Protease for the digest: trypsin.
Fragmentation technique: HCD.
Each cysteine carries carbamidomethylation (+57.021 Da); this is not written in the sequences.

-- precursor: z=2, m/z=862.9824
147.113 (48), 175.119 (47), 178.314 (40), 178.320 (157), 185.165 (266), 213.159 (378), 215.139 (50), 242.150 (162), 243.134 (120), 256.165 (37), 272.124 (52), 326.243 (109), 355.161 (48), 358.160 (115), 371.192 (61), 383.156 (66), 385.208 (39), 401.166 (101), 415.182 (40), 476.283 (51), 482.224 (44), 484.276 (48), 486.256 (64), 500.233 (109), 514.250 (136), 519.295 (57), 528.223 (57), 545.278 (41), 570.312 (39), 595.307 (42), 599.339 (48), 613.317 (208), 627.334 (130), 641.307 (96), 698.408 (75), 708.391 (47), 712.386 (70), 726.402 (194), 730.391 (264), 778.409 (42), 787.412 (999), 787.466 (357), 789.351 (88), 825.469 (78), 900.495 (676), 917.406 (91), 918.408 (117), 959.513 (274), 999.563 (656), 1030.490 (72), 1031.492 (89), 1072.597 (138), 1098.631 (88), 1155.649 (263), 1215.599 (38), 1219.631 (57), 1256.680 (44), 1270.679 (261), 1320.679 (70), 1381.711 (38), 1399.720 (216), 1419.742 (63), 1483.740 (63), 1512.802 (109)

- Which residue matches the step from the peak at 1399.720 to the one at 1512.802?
  Difference 113.082, in line with leucine or isoleucine (L/I) (residue mass 113.084).

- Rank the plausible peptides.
  VIIEDGVVIGPNCVIK
Confidence: firm

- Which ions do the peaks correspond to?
  787.412 y7; 900.495 y8; 999.563 y9; 213.159 b2; 185.165 a2; 730.391 y6; 1155.649 y11; 1270.679 y12; 1399.720 y13; 726.402 b7; 627.334 b6; 358.160 int IED; 326.243 b3; 1512.802 y14; 401.166 int EDGV; 1098.631 y10; 825.469 b8; 698.408 a7; 371.192 int DGVV; 519.295 y4; 272.124 int DGV; 147.113 y1; 599.339 a6; 708.391 b7-H2O; 415.182 int IEDG; 570.312 b5; 1381.711 y13-H2O; 256.165 int GVV
Likely interfering peptide: LETANRELEASLNLLQEDQNAGR, 3+, precursor 862.11. Ions: 175.119 y1; 243.134 b2; 545.278 y5; 789.351 y7; 917.406 y8; 1030.490 y9